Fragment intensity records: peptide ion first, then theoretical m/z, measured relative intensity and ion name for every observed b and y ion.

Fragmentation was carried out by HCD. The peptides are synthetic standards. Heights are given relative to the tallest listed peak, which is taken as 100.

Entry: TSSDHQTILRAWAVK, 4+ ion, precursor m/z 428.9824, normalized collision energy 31
147.113 ... 99 (y1)
159.113 ... 2 (y3(2+))
189.087 ... 23 (b2)
246.181 ... 18 (y2)
264.606 ... 2 (b5(2+))
317.218 ... 7 (y3)
328.635 ... 2 (b6(2+))
365.722 ... 3 (y6(2+))
422.264 ... 13 (y7(2+))
441.595 ... 41 (y11(3+))
478.806 ... 11 (y8(2+))
479.937 ... 19 (y12(3+))
508.948 ... 63 (y13(3+))
529.329 ... 29 (y9(2+))
537.958 ... 100 (y14(3+))
574.335 ... 3 (y5)
593.359 ... 40 (y10(2+))
656.263 ... 4 (b6)
661.888 ... 28 (y11(2+))
698.852 ... 2 (b12(2+))
719.402 ... 18 (y12(2+))
734.371 ... 9 (b13(2+))
762.918 ... 3 (y13(2+))
843.520 ... 5 (y7)
956.604 ... 3 (y8)
1057.652 ... 4 (y9)

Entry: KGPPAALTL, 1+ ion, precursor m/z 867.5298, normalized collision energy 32
233.150 ... 3 (y2)
283.176 ... 4 (b3)
451.266 ... 14 (b5)
522.303 ... 24 (b6)
585.361 ... 10 (y6)
635.388 ... 41 (b7)
682.413 ... 100 (y7)
736.435 ... 20 (b8)
739.435 ... 12 (y8)

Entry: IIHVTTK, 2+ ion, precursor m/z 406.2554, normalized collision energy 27
147.113 ... 3 (y1)
227.175 ... 13 (b2)
232.155 ... 4 (b4(2+))
564.350 ... 1 (b5)
585.336 ... 100 (y5)
698.420 ... 25 (y6)

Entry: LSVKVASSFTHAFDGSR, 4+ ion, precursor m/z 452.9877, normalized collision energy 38
175.119 ... 34 (y1)
201.123 ... 14 (b2)
262.151 ... 2 (y2)
319.172 ... 100 (y3)
395.186 ... 41 (y7(2+))
434.199 ... 18 (y4)
445.709 ... 13 (y8(2+))
519.244 ... 8 (y9(2+))
527.355 ... 2 (b5)
562.760 ... 9 (y10(2+))
581.268 ... 54 (y5)
606.276 ... 15 (y11(2+))
641.794 ... 17 (y12(2+))
652.305 ... 94 (y6)
691.328 ... 9 (y13(2+))
774.396 ... 2 (b15(2+))
789.364 ... 46 (y7)
890.411 ... 28 (y8)
1037.480 ... 11 (y9)
1124.512 ... 6 (y10)
1211.544 ... 9 (y11)
1282.581 ... 5 (y12)

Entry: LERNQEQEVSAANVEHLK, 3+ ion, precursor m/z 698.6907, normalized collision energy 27
147.113 ... 11 (y1)
243.134 ... 6 (b2)
260.197 ... 6 (y2)
321.172 ... 2 (b5(2+))
370.208 ... 4 (y6(2+))
385.693 ... 9 (b6(2+))
397.256 ... 10 (y3)
399.235 ... 3 (b3)
405.727 ... 5 (y7(2+))
441.246 ... 10 (y8(2+))
449.723 ... 24 (b7(2+))
484.762 ... 19 (y9(2+))
513.278 ... 2 (b4)
514.244 ... 75 (b8(2+))
526.298 ... 16 (y4)
534.296 ... 10 (y10(2+))
563.778 ... 20 (b9(2+))
607.294 ... 17 (b10(2+))
625.367 ... 12 (y5)
641.337 ... 8 (b5)
642.813 ... 6 (b11(2+))
678.331 ... 6 (b12(2+))
735.353 ... 4 (b13(2+))
739.410 ... 32 (y6)
770.379 ... 20 (b6)
784.887 ... 4 (b14(2+))
810.447 ... 46 (y7)
849.408 ... 3 (b15(2+))
881.484 ... 39 (y8)
898.438 ... 17 (b7)
917.938 ... 4 (b16(2+))
968.516 ... 100 (y9)
974.480 ... 4 (b17(2+))
990.990 ... 2 (y17(2+))
1027.480 ... 43 (b8)
1067.584 ... 23 (y10)
1126.549 ... 15 (b9)
1196.627 ... 11 (y11)
1213.581 ... 4 (b10)
1284.618 ... 3 (b11)

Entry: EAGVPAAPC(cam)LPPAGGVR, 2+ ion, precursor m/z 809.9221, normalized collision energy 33
175.119 ... 2 (y1)
201.087 ... 3 (b2)
258.108 ... 24 (b3)
357.177 ... 6 (b4)
388.230 ... 2 (y4)
454.230 ... 1 (b5)
512.274 ... 30 (y10(2+))
525.267 ... 2 (b6)
547.792 ... 6 (y11(2+))
556.320 ... 4 (y6)
596.304 ... 5 (b7)
631.837 ... 18 (y13(2+))
653.373 ... 59 (y7)
766.457 ... 9 (y8)
926.488 ... 6 (y9)
1023.540 ... 100 (y10)
1094.578 ... 13 (y11)
1165.615 ... 7 (y12)
1262.667 ... 89 (y13)

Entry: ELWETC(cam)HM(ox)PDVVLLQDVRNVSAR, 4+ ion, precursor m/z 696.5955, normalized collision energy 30
175.119 ... 9 (y1)
243.134 ... 18 (b2)
401.238 ... 50 (y7(2+))
522.781 ... 18 (y9(2+))
560.985 ... 6 (y15(3+))
579.323 ... 33 (y10(2+))
635.865 ... 87 (y11(2+))
655.683 ... 24 (y17(3+))
659.304 ... 7 (b5)
685.399 ... 76 (y12(2+))
709.026 ... 30 (y18(3+))
734.933 ... 53 (y13(2+))
742.709 ... 64 (y19(3+))
785.723 ... 51 (y20(3+))
792.447 ... 10 (y14(2+))
840.973 ... 100 (y15(2+))
847.749 ... 75 (y21(3+))
885.444 ... 8 (y22(3+))
914.491 ... 26 (y16(2+))
983.020 ... 9 (y17(2+))

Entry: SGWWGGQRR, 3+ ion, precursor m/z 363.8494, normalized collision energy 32
145.061 ... 14 (b2)
175.119 ... 66 (y1)
258.654 ... 3 (y4(2+))
287.164 ... 39 (y5(2+))
331.140 ... 2 (b3)
331.220 ... 1 (y2)
380.204 ... 100 (y6(2+))
473.244 ... 26 (y7(2+))
501.754 ... 31 (y8(2+))
516.300 ... 2 (y4)
573.322 ... 13 (y5)
759.401 ... 4 (y6)

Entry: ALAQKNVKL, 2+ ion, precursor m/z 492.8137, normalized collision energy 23
132.102 ... 6 (y1)
185.128 ... 73 (b2)
256.166 ... 21 (b3)
260.197 ... 35 (y2)
359.265 ... 5 (y3)
365.235 ... 5 (y6(2+))
384.224 ... 9 (b4)
400.753 ... 100 (y7(2+))
427.266 ... 69 (b8(2+))
457.295 ... 35 (y8(2+))
473.308 ... 13 (y4)
512.319 ... 5 (b5)
601.403 ... 23 (y5)
626.362 ... 13 (b6)
725.430 ... 90 (b7)
729.462 ... 34 (y6)
800.499 ... 98 (y7)
853.525 ... 8 (b8)

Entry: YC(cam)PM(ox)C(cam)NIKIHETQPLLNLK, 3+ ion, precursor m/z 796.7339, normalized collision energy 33
147.113 ... 36 (y1)
244.166 ... 6 (y4(2+))
260.197 ... 24 (y2)
324.101 ... 76 (b2)
374.240 ... 35 (y3)
487.324 ... 21 (y4)
596.838 ... 26 (y10(2+))
697.461 ... 85 (y6)
717.427 ... 7 (y12(2+))
911.006 ... 36 (y15(2+))
926.567 ... 28 (y8)
984.524 ... 9 (y16(2+))
1033.050 ... 100 (y17(2+))
1055.609 ... 26 (y9)
1192.668 ... 28 (y10)
1433.848 ... 11 (y12)

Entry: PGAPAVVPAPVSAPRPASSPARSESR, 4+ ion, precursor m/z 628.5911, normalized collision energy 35
155.081 ... 25 (b2)
175.119 ... 5 (y1)
226.119 ... 27 (b3)
262.151 ... 8 (y2)
297.154 ... 3 (y8(3+))
323.171 ... 4 (b4)
326.165 ... 9 (y9(3+))
394.208 ... 7 (b5)
478.226 ... 1 (y4)
493.277 ... 6 (b6)
552.292 ... 1 (y16(3+))
584.643 ... 16 (y17(3+))
592.345 ... 3 (b7)
608.322 ... 6 (y18(3+))
634.327 ... 2 (y5)
640.673 ... 100 (y19(3+))
673.696 ... 26 (y20(3+))
699.366 ... 3 (y13(2+))
706.719 ... 4 (y21(3+))
730.398 ... 6 (y22(3+))
762.749 ... 4 (y23(3+))
778.400 ... 1 (y15(2+))
876.461 ... 9 (y17(2+))
911.980 ... 2 (y18(2+))
939.515 ... 2 (b21(2+))
960.506 ... 22 (y19(2+))
1010.040 ... 3 (y20(2+))
1059.574 ... 9 (y21(2+))

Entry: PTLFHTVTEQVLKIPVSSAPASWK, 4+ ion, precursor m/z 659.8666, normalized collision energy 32
147.113 ... 19 (y1)
199.108 ... 15 (b2)
294.661 ... 41 (y5(2+))
298.663 ... 7 (b5(2+))
312.192 ... 6 (b3)
333.192 ... 11 (y2)
349.187 ... 27 (b6(2+))
398.721 ... 5 (b7(2+))
420.224 ... 16 (y3)
449.245 ... 7 (b8(2+))
459.260 ... 4 (b4)
491.261 ... 14 (y4)
513.766 ... 10 (b9(2+))
515.272 ... 31 (y10(2+))
568.994 ... 8 (b15(3+))
571.814 ... 4 (y11(2+))
577.796 ... 55 (b10(2+))
588.314 ... 100 (y5)
596.319 ... 16 (b5)
627.330 ... 28 (b11(2+))
659.351 ... 18 (y6)
683.872 ... 6 (b12(2+))
692.403 ... 4 (y13(2+))
697.367 ... 10 (b6)
746.383 ... 20 (y7)
747.919 ... 6 (b13(2+))
796.435 ... 18 (b7)
804.461 ... 16 (b14(2+))
805.967 ... 6 (y15(2+))
833.415 ... 63 (y8)
870.488 ... 5 (y16(2+))
897.483 ... 12 (b8)
921.012 ... 6 (y17(2+))
932.484 ... 17 (y9)
1026.526 ... 7 (b9)
1029.536 ... 79 (y10)
1142.620 ... 7 (y11)
1154.584 ... 12 (b10)
1253.652 ... 12 (b11)
1366.737 ... 14 (b12)

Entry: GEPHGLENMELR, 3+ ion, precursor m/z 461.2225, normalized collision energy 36
175.119 ... 51 (y1)
187.071 ... 26 (b2)
274.647 ... 1 (y4(2+))
284.124 ... 1 (b3)
288.203 ... 100 (y2)
417.246 ... 65 (y3)
421.183 ... 6 (b4)
478.204 ... 8 (b5)
548.286 ... 35 (y4)
549.772 ... 14 (y9(2+))
591.289 ... 11 (b6)
598.298 ... 1 (y10(2+))
662.329 ... 27 (y5)
720.331 ... 9 (b7)
791.372 ... 8 (y6)
834.374 ... 6 (b8)
904.456 ... 6 (y7)
961.477 ... 30 (y8)
1098.536 ... 2 (y9)